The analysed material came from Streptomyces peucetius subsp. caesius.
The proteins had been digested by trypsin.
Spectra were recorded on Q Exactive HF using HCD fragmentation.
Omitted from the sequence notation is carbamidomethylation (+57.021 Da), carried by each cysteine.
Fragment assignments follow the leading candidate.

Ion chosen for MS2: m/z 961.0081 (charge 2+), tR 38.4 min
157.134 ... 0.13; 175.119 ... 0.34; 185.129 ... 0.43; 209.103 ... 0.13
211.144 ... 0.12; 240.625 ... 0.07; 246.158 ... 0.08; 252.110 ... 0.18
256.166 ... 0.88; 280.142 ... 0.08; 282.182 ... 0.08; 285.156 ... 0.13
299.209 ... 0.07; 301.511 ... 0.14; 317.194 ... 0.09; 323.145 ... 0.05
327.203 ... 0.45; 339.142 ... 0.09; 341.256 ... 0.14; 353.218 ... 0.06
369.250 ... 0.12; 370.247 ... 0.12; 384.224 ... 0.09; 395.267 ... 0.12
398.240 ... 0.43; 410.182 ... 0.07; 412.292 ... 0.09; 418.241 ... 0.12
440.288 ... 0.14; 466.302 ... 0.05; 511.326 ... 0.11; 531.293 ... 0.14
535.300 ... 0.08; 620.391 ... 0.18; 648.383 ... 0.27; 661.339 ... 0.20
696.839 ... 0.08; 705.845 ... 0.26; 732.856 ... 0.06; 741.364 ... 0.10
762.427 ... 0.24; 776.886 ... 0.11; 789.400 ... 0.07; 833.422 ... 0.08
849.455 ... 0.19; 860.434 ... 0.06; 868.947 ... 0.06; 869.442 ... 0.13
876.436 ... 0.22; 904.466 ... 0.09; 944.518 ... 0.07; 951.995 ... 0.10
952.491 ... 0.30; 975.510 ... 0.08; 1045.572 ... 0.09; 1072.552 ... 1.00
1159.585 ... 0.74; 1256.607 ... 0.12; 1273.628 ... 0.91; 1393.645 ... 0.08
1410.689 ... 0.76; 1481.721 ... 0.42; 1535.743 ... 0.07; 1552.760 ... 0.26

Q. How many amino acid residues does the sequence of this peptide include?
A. Its length is 19 residues.

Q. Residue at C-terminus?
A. That is arginine (R).

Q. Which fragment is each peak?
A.
157.134  a(2)
175.119  y(1)
185.129  b(2)
209.103  int(AH)
246.158  y(2)
252.110  int(HN)
256.166  b(3)
280.142  int(AAH)
317.194  y(3)
323.145  int(AHN)
327.203  int(AALA)
339.142  int(HNS)
341.256  a(4)
369.250  b(4)
412.292  a(5)
418.241  y(4)
440.288  b(5)
511.326  b(6)
620.391  a(7)
648.383  b(7)
661.339  y(6)
696.839  y(13)-H2O^2
705.845  y(13)^2
732.856  y(14)-NH3^2
741.364  y(14)^2
762.427  b(8)
776.886  y(15)^2
789.400  y(7)
833.422  y(16)^2
849.455  b(9)
860.434  y(17)-NH3^2
868.947  y(17)^2
876.436  y(8)
904.466  y(18)^2
951.995  precursor-H2O^2
952.491  precursor-NH3^2
975.510  y(9)
1045.572  b(11)
1072.552  y(10)
1159.585  y(11)
1256.607  y(12)-NH3
1273.628  y(12)
1393.645  y(13)-NH3
1410.689  y(13)
1481.721  y(14)
1535.743  y(15)-NH3
1552.760  y(15)

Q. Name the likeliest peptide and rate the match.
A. IAALAAHNSPVSQGWTAAR
Est. probability: 99%

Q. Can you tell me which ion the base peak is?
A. m/z 1072.552 represents y(10), namely the last 10 residues (PVSQGWTAAR), charge 1+.

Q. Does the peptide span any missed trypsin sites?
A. No, none.